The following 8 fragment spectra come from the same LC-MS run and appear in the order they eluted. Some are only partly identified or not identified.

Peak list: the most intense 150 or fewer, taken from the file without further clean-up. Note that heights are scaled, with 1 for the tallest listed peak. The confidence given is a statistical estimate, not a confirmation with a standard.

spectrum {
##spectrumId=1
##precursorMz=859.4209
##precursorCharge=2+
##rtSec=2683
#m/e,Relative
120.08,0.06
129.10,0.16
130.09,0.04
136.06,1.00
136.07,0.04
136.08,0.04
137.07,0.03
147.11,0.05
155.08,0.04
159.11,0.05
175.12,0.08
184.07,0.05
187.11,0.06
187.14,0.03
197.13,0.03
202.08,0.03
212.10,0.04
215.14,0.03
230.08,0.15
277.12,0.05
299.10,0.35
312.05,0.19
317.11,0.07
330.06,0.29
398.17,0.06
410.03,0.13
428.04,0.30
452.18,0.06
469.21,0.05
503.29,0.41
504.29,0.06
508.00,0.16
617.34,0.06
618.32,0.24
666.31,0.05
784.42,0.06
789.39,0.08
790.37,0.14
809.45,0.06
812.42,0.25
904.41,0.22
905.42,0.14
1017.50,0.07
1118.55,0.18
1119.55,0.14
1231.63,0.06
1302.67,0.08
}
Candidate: DNSVALTINGDN(+0.98)GAISR, 0.90 / DNSVALTIN(+0.98)GDNGAISR, 0.05
These differ only in where the modification sits.
Molecular formula: C69H116N22O29; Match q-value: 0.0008
Explained peaks (top candidate): y1 (175.12); y5 (503.29); y6 (618.32); y8 (790.37); y9 (904.41); y10 (1017.50); y11 (1118.55); y12 (1231.63); y13 (1302.67); b2 (230.08); b3 (317.11); b3-H2O (299.10); b4-H2O (398.17); b5-H2O (469.21); a2 (202.08); y5 isotope (504.29); y9 isotope (905.42); y11 isotope (1119.55)

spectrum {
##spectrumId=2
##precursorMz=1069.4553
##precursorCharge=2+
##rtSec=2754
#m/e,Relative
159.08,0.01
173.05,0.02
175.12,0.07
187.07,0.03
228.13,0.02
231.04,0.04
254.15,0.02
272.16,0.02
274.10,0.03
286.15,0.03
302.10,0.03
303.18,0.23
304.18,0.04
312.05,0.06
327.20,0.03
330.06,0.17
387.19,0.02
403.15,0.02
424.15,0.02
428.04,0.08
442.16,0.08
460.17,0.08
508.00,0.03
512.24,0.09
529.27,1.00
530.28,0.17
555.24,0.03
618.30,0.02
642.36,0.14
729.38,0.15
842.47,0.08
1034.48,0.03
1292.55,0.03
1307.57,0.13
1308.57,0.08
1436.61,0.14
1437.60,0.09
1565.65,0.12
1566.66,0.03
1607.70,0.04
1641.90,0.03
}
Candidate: DGETGIEEGC(+305.07)LSIPEQR, 0.90
Molecular formula: C84H136N24O37S2; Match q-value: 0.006
Explained peaks: y1 (175.12); y2 (303.18); y4 (529.27); y5 (642.36); y6 (729.38); y7 (842.47); y9 (1307.57); y10 (1436.61); y11 (1565.65); b2 (173.05); b3 (302.10); b4 (403.15); b5 (460.17); y2-NH3 (286.15); y4-NH3 (512.24); b5-H2O (442.16); b6-H2O (555.24); a3 (274.10); TG internal (159.08); GE internal (187.07); TGI-H2O internal (254.15); TGI internal (272.16); y2 isotope (304.18); y4 isotope (530.28); y9 isotope (1308.57); y10 isotope (1437.60); y11 isotope (1566.66)

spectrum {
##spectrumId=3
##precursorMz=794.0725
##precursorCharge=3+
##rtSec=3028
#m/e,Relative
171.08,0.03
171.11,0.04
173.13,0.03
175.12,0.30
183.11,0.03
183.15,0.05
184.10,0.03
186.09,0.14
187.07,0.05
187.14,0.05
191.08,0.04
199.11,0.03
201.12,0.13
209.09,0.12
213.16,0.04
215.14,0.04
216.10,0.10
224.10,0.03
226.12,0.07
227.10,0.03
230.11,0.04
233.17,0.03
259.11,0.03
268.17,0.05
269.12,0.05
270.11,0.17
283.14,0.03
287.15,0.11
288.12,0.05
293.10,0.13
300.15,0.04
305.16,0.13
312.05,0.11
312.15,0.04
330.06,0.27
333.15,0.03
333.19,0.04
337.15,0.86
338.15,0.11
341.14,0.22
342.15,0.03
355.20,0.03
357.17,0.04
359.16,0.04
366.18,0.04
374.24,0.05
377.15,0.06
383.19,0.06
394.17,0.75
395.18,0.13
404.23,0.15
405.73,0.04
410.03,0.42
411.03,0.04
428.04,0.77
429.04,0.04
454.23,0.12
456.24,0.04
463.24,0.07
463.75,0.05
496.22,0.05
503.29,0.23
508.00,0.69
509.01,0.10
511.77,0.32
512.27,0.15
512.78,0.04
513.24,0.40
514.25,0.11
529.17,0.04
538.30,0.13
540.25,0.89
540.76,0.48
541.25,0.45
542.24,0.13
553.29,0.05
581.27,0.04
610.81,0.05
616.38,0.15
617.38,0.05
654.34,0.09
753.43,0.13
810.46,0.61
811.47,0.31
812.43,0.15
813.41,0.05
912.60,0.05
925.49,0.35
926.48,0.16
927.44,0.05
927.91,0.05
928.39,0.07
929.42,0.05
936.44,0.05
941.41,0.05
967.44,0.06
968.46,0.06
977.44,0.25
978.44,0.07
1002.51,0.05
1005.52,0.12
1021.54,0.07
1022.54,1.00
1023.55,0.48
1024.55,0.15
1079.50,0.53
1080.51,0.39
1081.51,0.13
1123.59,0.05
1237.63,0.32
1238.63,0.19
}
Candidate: EPQGFIADATINTPN(+0.98)GHLVASAR, 0.99
Molecular formula: C103H162N30O35; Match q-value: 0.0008
Explained peaks: y1 (175.12); y3 (333.19); y4 (404.23); y5 (503.29); y6 (616.38); y7 (753.43); y8 (810.46); y8^2+ (405.73); y9 (925.49); y9^2+ (463.24); y10 (1022.54); y10^2+ (511.77); y11 (1123.59); y12 (1237.63); b2 (227.10); b9 (929.42); y10-NH3 (1005.52); y11-H2O^2+ (553.29); y12-NH3^2+ (610.81); b2-H2O (209.09); b3-H2O (337.15); b4-H2O (394.17); b5-H2O (541.25); a2 (199.11); VA internal (171.11); QG internal (186.09); AD internal (187.07); TI-CO internal (187.14); LV internal (213.16); TI internal (215.14); NT internal (216.10); PQ internal (226.12); ASA internal (230.11); PN(+0.98)G internal (270.11); DAT internal (288.12); IAD internal (300.15); QGF internal (333.15); ADAT internal (359.16); b3-H2O isotope (338.15); b4-H2O isotope (395.18); y9^2+ isotope (463.75); y10^2+ isotope (512.27); y10^2+ 2nd isotope (512.78); y6 isotope (617.38); y8 isotope (811.47); y12 isotope (1238.63)

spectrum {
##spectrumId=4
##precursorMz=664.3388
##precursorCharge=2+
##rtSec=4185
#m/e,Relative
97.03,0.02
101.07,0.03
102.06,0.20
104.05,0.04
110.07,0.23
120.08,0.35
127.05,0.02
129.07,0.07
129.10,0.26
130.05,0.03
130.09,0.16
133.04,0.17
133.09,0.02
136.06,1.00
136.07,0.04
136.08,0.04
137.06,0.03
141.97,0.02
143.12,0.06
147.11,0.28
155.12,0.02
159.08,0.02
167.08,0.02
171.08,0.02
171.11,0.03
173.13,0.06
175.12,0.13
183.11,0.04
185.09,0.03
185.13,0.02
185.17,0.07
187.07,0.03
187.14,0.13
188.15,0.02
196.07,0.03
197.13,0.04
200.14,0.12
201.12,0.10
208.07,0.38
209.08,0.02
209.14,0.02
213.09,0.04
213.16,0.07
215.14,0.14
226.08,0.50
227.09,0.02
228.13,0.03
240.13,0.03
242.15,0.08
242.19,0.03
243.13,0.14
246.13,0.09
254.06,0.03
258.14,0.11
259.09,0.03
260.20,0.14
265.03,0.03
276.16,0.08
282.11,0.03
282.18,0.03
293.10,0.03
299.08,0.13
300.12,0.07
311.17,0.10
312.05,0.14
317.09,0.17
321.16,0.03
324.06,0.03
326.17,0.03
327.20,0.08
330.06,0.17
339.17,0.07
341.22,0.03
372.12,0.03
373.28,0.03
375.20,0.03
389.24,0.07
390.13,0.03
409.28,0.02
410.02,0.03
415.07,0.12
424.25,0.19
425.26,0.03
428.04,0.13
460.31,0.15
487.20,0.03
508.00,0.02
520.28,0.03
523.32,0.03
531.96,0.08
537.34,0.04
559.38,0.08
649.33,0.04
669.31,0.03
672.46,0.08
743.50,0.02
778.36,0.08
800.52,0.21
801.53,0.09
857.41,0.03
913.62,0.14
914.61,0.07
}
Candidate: S(+79.97)SC(+57.02)LGALVSILK, 0.55 / SS(+79.97)C(+57.02)LGALVSILK, 0.40
These differ only in where the modification sits.
Explained peaks (top candidate): y1 (147.11); y2 (260.20); y3 (373.28); y4 (460.31); y5 (559.38); y6 (672.46); y7 (743.50); y8 (800.52); y9 (913.62); b3 (415.07); y1-H2O (129.10); y1-NH3 (130.09); y2-H2O (242.19); b3-H3PO4 (317.09); b5-H3PO4 (487.20); b9-H3PO4 (857.41); imm C(cam) (133.04); y8 isotope (801.53)

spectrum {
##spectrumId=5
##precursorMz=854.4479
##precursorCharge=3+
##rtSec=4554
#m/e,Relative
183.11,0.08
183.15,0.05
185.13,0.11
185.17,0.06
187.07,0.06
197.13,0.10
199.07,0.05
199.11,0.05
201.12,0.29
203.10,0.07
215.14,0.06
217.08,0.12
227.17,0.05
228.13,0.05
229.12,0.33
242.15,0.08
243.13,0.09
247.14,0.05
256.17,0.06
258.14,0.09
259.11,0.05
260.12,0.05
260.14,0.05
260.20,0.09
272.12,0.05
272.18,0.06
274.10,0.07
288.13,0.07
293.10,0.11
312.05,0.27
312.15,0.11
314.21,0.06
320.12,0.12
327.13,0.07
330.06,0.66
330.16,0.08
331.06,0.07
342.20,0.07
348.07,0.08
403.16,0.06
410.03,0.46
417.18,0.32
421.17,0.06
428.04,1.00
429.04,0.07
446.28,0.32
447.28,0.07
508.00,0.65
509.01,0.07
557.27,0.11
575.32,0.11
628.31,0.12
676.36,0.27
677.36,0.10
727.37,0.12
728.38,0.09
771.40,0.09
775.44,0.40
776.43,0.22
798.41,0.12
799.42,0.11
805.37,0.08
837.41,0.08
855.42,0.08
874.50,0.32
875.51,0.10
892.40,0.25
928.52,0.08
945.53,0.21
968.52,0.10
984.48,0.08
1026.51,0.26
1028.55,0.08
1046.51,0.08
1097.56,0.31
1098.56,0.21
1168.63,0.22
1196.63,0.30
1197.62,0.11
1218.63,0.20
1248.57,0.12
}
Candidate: LDLQN(+0.98)GRIDAVFGDTAVVTEWLK, 0.95
Molecular formula: C115H181N29O37
Explained peaks: y2 (260.20); y3 (446.28); y4 (575.32); y5 (676.36); y6 (775.44); y7 (874.50); y8 (945.53); y11 (1218.63); b2 (229.12); b3 (342.20); b7 (798.41); b9 (1026.51); b10 (1097.56); b11 (1196.63); y8-NH3 (928.52); a2 (201.12); a3 (314.21); a11 (1168.63); GDT internal (274.10); VTE-H2O internal (312.15); FGD internal (320.12); VTE internal (330.16); TEW internal (417.18); FGDT internal (421.17); y3 isotope (447.28); y5 isotope (677.36); b7 isotope (799.42); y7 isotope (875.51); b10 isotope (1098.56); b11 isotope (1197.62)

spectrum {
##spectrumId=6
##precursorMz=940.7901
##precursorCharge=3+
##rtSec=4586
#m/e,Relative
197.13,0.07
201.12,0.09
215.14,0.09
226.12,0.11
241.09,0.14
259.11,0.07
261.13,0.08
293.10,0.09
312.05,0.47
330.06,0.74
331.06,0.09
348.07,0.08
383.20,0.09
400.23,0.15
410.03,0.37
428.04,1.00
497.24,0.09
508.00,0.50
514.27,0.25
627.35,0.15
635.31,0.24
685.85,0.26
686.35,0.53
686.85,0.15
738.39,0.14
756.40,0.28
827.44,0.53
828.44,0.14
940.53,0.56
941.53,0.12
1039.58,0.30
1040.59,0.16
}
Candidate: NGSY(+79.97)PSGHTSIGWATALVLAEINPQR selected as M+1, 0.25 / NGSYPS(+79.97)GHTSIGWATALVLAEINPQR selected as M+1, 0.25 / NGSYPSGHTS(+79.97)IGWATALVLAEINPQR selected as M+1, 0.15 / NGS(+79.97)YPSGHTSIGWATALVLAEINPQR selected as M+1, 0.10
These differ only in where the modification sits.
Explained peaks (top candidate): y3 (400.23); y4 (514.27); y5 (627.35); y6 (756.40); y7 (827.44); y9 (1039.58); b3 (259.11); y3-NH3 (383.20); y4-NH3 (497.24); y6-H2O (738.39); b3-H2O (241.09); y7 isotope (828.44); y9 isotope (1040.59)

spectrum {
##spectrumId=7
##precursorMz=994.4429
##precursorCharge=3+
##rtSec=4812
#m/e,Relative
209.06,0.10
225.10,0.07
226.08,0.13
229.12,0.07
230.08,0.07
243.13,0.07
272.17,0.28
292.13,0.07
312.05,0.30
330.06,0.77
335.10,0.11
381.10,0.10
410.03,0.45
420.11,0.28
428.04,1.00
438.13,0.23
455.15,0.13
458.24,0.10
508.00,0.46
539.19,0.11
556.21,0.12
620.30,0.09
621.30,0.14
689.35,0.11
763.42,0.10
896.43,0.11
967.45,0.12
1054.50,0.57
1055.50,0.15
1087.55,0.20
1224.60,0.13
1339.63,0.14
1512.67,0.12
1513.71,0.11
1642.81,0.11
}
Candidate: QN(+0.98)GDGFGTSVTYDIWDGISAGFAYSHSK, 0.75 / Q(+0.98)NGDGFGTSVTYDIWDGISAGFAYSHSK, 0.05 / QNGDGFGTSVTYDIWDGISAGFAYSHSK selected as M+1, 0.05
Either deamidation, or the instrument picked a heavier isotope.
Explained peaks (top candidate): y4 (458.24); y5 (621.30); y8 (896.43); y9 (967.45); y10 (1054.50); y12 (1224.60); y13 (1339.63); b2-H2O (226.08); b5-H2O (455.15); GDG internal (230.08); y10 isotope (1055.50)

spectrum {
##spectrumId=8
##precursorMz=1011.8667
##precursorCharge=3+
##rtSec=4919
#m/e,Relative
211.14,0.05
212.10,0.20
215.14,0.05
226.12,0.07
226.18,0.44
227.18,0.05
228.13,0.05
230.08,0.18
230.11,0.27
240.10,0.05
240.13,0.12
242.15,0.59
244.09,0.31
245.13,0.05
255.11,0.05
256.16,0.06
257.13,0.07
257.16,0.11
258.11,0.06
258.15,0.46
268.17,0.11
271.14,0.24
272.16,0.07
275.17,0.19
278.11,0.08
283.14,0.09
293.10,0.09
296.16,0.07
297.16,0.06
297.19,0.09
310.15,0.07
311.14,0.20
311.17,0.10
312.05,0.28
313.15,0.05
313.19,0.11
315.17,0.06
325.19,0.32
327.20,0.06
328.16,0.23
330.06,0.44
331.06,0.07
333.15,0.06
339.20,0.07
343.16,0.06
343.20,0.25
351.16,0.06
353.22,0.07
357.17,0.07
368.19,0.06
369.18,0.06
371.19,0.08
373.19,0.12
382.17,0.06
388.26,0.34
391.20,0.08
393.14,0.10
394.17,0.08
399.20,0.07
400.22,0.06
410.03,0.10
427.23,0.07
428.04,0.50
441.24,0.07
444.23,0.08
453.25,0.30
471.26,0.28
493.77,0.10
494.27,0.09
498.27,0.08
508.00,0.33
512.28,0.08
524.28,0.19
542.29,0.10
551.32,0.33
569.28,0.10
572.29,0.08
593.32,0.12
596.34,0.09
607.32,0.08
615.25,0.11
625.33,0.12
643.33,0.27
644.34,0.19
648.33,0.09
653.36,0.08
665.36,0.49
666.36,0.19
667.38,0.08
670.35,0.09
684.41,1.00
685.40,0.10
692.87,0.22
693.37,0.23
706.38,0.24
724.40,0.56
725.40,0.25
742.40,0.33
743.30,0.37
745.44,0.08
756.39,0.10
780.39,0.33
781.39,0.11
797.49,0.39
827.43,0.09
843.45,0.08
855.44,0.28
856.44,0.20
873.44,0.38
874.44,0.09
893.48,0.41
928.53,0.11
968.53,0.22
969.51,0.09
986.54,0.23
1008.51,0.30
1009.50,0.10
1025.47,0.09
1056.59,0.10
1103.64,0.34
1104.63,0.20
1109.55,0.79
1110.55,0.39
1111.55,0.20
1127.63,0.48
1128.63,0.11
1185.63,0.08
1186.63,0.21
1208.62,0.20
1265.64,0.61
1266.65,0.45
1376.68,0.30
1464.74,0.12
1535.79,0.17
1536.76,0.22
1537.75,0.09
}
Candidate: AGTLQATVMLQAQAIAAQGVTDLDNYLQK selected as M+1, 0.90
Molecular formula: C131H218N36O44S
Explained peaks: y2 (275.17); y3 (388.26); y4 (551.32); y5 (665.36); y6 (780.39); y7 (893.48); y8 (1008.51); y9 (1109.55); y10 (1208.62); y11 (1265.64); y13 (1464.74); y14 (1535.79); b3 (230.11); b4 (343.20); b5 (471.26); b6 (542.29); b8 (742.40); b9 (873.44); b10 (986.54); b12 (1185.63); y2-H2O (257.16); y2-NH3 (258.15); y5-NH3 (648.33); y12-NH3 (1376.68); y22-H2O^2+ (1186.63); b3-H2O (212.10); b4-H2O (325.19); b5-H2O (453.25); b6-H2O (524.28); b7-H2O (625.33); b8-H2O (724.40); b9-H2O (855.44); b10-H2O (968.53); b10-NH3 (969.51); TL internal (215.14); DN internal (230.08); LQ internal (242.15); ML internal (245.13); AIA internal (256.16); AQG internal (257.13); AQA internal (271.14); GTL internal (272.16); NY internal (278.11); LQA internal (313.19); AIAA internal (327.20); QAQ internal (328.16); LDN internal (343.16); MLQ internal (373.19); NYL internal (391.20); DNY internal (393.14); GTLQ internal (400.22); LQAQ internal (441.24); MLQA internal (444.23); b8-H2O isotope (725.40); y6 isotope (781.39); b9-H2O isotope (856.44); b9 isotope (874.44); y9 isotope (1110.55); y9 2nd isotope (1111.55); y11 isotope (1266.65)

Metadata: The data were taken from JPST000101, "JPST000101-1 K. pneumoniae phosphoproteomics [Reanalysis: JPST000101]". Species of origin: Klebsiella pneumoniae. Experimental condition: extract: phosphopeptide enrichment. The digest was prepared with trypsin. Which instrument? TripleTOF 5600.